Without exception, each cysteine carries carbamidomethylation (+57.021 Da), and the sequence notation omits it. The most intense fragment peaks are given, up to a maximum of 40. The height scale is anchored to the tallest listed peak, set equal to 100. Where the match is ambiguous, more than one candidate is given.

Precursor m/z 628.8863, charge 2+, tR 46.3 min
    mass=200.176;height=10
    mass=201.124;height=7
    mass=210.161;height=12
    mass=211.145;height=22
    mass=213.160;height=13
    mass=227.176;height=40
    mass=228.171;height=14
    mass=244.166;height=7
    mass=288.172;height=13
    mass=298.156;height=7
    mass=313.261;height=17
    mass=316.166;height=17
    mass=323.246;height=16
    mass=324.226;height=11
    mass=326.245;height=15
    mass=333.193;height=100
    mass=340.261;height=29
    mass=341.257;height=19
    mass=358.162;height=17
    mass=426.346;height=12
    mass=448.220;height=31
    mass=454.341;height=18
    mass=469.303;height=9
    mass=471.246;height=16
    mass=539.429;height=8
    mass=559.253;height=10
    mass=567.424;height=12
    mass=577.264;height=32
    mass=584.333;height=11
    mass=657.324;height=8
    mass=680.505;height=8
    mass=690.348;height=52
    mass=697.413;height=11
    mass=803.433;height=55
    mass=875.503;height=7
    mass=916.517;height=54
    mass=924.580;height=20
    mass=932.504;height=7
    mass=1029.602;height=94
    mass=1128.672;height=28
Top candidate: KVLLLLEN[Deamidated]WK (99%)
Modified residues: deamidation on N8; Formula: C61H101N13O15; Precursor error: +3.2 ppm; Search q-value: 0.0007; Order taken from the database: W9-K10
Fragment annotation:
333.193: y2
448.220: y3
577.264: y4
690.348: y5
803.433: y6
916.517: y7
1029.602: y8
1128.672: y9
228.171: b2
341.257: b3
454.341: b4
567.424: b5
680.505: b6
924.580: b8
316.166: y2-NH3
559.253: y4-H2O
210.161: b2-H2O
211.145: b2-NH3
323.246: b3-H2O
324.226: b3-NH3
200.176: a2
313.261: a3
426.346: a4
539.429: a5
213.160: int. VL
227.176: int. LL
326.245: int. VLL
340.261: int. LLL
358.162: int. LEN[Deamidated]
469.303: int. LLLE
471.246: int. LLEN[Deamidated]

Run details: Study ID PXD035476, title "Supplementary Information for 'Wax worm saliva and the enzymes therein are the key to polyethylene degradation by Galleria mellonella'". Species of origin: Galleria mellonella. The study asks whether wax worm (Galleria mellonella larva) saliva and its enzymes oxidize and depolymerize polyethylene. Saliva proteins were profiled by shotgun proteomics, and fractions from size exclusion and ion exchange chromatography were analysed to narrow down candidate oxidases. Digestion of the proteins employed trypsin. Analysis was carried out on Q Exactive HF.